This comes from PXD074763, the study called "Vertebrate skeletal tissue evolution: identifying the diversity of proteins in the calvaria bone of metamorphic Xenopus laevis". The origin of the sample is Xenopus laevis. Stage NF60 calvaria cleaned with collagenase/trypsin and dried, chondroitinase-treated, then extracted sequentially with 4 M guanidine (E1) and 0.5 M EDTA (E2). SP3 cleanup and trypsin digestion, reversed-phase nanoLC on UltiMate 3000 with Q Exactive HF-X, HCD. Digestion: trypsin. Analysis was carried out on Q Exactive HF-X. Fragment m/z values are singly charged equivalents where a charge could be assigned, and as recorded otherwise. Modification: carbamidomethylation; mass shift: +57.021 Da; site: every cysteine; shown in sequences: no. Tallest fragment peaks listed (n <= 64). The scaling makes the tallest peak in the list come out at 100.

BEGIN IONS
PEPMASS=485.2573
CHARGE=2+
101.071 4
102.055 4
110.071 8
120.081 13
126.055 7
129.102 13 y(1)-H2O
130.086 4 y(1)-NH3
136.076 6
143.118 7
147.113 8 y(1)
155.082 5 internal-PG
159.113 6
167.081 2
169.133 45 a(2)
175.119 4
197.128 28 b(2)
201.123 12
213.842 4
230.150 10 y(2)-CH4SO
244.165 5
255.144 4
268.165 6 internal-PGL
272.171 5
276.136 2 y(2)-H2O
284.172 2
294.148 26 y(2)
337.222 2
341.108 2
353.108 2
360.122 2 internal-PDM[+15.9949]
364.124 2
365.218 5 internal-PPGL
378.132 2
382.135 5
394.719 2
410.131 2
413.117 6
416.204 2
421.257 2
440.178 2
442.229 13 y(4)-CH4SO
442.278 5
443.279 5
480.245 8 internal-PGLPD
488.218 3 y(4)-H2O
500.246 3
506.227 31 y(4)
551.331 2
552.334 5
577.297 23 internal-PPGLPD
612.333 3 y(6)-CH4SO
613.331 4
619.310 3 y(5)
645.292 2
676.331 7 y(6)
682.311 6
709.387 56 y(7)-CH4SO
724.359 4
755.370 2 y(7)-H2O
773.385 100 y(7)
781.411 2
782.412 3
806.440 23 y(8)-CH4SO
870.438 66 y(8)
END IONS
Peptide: VPPGLPDM[+15.9949]K
Probability correct: 0.99
Error: -0.1 ppm
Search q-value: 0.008
Measured neutral mass: 968.500 Da
Order taken from the database: P6-D7